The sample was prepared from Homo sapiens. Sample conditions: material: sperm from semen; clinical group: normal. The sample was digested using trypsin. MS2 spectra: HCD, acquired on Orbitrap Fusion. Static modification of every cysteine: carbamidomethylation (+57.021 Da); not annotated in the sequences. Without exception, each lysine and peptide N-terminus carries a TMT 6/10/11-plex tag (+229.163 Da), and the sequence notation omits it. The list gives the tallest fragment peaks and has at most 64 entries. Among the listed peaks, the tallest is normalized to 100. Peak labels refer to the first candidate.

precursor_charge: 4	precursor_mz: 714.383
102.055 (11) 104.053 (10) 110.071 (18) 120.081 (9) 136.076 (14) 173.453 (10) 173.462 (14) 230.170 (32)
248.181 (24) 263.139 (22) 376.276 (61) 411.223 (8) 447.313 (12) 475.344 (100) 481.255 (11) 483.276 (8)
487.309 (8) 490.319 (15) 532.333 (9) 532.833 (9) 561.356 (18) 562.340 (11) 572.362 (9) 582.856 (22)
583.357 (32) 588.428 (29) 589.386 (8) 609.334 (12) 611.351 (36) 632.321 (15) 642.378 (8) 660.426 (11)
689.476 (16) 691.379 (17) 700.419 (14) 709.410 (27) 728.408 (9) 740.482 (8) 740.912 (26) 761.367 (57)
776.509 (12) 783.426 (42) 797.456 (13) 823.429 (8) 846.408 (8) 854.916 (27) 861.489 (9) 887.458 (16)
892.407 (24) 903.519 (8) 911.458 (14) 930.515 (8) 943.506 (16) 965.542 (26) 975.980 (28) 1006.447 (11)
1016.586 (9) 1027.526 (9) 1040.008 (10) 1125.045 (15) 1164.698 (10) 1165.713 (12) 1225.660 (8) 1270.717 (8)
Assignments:
- y1 +K, 376.276
- y2 +V, 475.344
- y3 +I, 588.428
- y4 +T, 689.476
- y5 +S, 776.509
- b3 +ESW, 632.321
- b4 +E, 761.367
- b5 +M, 892.407
- b6 +N, 1006.447
- b10^2+, 854.916
- b11^2+ +L, 911.458
- b12^2+ +E, 975.980
- b13^2+ +Q, 1040.008
- y7-NH3, 1016.586
- b10-NH3^2+, 846.408
- b15-H2O^2+, 1125.045
- immonium E, 102.055
- immonium M, 104.053
- cleaved tag, 230.170
Call: ESWEMNSEEKLEQSTIVK (99%)
Formula: C116[13C]12H207N26[15N]3O41S
Calculated monoisotopic mass: 2853.5039 Da
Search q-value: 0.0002
Neutral mass: 2853.503 Da
Stretches of unproven order: E1-W3, S7-K10